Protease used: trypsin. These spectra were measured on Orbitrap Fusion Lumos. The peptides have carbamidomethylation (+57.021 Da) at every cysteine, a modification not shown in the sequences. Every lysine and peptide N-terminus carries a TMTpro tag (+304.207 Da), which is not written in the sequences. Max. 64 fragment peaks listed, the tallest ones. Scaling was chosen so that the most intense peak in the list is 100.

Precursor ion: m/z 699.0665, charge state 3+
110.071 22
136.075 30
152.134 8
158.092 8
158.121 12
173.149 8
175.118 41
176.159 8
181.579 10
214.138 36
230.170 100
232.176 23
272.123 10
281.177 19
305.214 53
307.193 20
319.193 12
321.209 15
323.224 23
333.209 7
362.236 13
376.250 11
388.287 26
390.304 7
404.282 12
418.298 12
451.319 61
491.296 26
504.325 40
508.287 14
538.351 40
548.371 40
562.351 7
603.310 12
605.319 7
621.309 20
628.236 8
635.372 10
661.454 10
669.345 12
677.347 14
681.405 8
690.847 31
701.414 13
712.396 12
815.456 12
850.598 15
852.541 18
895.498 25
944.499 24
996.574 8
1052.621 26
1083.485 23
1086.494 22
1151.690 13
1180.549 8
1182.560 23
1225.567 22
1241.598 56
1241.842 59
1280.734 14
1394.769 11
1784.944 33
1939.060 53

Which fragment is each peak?
136.075: Y immonium, 305.214: tag ion, 451.319: y1, 491.296: b3^2, 538.351: y2, 701.414: y3, 815.456: y4, 852.541: b2, 944.499: y5, 1052.621: b4, 1151.690: b5, 1280.734: b6, 1394.769: b7

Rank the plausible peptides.
KDEAVENYSK (confidence 99%)

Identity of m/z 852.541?
m/z 852.541 is due to b2, that is, the first 2 residues (KD), charge 1+.

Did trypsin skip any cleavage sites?
1 missed, following K1.

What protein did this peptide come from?
Spermatid perinuclear RNA-binding protein (Strbp, Q91WM1), residues 66 to 75.

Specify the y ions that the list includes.
y1, y2, y3, y4 and y5.